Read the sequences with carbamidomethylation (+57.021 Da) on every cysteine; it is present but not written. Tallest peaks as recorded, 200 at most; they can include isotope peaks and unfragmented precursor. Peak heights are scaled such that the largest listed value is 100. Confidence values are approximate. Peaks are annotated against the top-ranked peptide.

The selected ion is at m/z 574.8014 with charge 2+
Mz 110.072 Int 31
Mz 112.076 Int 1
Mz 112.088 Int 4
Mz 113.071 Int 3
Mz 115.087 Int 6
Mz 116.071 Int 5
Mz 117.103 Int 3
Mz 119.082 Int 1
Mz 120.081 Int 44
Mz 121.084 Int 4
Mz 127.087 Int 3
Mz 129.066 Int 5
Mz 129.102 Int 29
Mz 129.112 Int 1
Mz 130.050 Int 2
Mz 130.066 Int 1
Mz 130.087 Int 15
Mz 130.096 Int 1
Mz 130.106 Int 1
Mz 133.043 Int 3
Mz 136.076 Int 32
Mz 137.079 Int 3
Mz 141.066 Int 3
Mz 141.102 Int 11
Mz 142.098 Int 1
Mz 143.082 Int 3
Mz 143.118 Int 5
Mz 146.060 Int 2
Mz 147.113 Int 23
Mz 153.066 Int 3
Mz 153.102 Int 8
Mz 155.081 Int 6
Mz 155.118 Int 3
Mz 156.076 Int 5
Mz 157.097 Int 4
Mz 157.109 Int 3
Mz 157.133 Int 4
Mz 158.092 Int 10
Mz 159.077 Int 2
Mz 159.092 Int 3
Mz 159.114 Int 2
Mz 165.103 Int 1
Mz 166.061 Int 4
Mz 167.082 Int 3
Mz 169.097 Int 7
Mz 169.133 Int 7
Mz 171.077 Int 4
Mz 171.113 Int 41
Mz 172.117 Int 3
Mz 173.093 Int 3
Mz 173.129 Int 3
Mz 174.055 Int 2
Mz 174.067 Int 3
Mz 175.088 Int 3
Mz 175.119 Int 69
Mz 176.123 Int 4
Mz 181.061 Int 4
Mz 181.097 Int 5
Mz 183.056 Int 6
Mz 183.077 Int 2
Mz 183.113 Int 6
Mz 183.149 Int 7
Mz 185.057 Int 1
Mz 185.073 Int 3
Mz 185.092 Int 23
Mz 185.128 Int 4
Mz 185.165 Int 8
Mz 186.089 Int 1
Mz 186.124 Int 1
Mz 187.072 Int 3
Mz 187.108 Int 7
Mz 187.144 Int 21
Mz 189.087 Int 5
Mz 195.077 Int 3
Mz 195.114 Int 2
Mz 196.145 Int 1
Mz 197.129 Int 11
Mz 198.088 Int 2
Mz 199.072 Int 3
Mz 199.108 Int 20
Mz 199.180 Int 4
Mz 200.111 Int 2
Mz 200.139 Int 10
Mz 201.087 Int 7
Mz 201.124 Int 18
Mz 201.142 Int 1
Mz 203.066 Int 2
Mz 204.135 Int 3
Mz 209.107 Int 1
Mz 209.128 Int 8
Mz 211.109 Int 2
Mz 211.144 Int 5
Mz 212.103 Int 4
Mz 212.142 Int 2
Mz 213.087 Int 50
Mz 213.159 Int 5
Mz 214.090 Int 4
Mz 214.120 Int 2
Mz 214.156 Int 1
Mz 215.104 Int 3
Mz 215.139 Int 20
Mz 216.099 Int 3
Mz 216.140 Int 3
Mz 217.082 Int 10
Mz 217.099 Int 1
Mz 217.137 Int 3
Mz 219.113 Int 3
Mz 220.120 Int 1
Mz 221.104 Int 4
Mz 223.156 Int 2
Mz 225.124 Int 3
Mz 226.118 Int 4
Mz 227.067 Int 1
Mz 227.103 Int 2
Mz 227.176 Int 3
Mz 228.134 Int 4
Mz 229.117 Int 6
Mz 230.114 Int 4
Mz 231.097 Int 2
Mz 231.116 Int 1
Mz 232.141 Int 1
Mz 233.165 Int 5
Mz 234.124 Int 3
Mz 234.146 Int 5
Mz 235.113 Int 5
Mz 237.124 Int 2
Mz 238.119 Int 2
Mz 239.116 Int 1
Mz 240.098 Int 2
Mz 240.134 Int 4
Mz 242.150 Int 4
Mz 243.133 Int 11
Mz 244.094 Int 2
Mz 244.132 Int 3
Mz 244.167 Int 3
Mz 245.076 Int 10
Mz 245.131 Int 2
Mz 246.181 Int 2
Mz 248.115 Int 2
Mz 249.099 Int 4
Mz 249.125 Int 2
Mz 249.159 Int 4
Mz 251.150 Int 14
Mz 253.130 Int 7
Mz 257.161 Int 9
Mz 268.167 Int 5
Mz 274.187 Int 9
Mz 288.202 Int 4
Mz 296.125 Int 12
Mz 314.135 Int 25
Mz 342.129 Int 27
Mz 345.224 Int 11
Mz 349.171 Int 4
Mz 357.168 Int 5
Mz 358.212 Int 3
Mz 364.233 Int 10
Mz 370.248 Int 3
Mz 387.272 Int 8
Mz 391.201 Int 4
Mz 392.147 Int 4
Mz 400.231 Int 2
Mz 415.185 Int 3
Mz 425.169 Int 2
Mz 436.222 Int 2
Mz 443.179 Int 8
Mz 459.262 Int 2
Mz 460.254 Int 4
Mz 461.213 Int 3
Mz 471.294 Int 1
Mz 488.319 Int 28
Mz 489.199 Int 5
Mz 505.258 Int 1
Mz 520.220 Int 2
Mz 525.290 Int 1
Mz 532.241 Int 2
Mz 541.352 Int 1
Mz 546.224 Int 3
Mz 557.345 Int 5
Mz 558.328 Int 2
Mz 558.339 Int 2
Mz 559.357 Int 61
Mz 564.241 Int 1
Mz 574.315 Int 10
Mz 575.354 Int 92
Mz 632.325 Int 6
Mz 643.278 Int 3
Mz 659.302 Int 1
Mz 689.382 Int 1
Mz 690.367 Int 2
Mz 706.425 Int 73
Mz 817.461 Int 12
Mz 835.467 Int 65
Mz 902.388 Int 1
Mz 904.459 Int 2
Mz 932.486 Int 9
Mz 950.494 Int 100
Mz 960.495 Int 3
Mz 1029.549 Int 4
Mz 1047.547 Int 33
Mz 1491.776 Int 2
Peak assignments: 175.12 -> y1+, 274.19 -> y2+, 387.27 -> y3+, 488.32 -> y4+, 559.36 -> y5+, 706.43 -> y6+, 835.47 -> y7+, 950.49 -> y8+, 1047.55 -> y9+, 199.11 -> b2+, 314.14 -> b3+, 443.18 -> b4+, 157.11 -> y1-H2O+, 158.09 -> y1-NH3+, 257.16 -> y2-NH3+, 370.25 -> y3-NH3+, 471.29 -> y4-NH3+, 817.46 -> y7-H2O+, 932.49 -> y8-H2O+, 181.10 -> b2-H2O+, 296.13 -> b3-H2O+, 425.17 -> b4-H2O+, 643.28 -> b6-H2O+, 171.11 -> a2+, 415.19 -> a4+, 155.08 -> AT-H2O internal, 173.09 -> AT internal, 185.09 -> PD-CO internal, 185.17 -> IV-CO internal, 187.14 -> TI-CO internal, 197.13 -> TI-H2O internal, 213.09 -> PD internal, 213.16 -> IV internal, 215.14 -> TI internal, 217.08 -> DE-CO internal, 219.11 -> FA internal, 227.07 -> DE-H2O internal, 245.08 -> DE internal, 342.13 -> PDE internal, 392.15 -> DEF internal, 489.20 -> PDEF internal, 112.09 -> immonium R-NH3, 120.08 -> immonium F, 129.11 -> immonium R, 121.08 -> immonium F M+1, 172.12 -> a2+ M+1, 176.12 -> y1+ M+1, 200.11 -> b2+ M+1, 214.09 -> PD internal M+1
Best candidate: TPDEFATIVR
Confidence: very strong, 99%
Runners-up: none in contention
Chemical formula: C51H81N13O17 | Mass error: +0.8 ppm | Share of listed intensity explained: 54% | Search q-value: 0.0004 | Observed mass: 1147.588 Da | Stretches of unproven order: none

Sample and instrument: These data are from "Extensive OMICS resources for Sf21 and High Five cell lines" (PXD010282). Organisms in this study: Spodoptera frugiperda and Trichoplusia ni. Recorded for this sample: strain: Sf21; material: cells; extract: tryptic peptides, high pH reversed-phase prefractionated; method: MaxQuant Andromeda peak list, HCD FTMS. Cleavage enzyme: trypsin. Charge deconvolution was applied to those fragments whose charge was readable.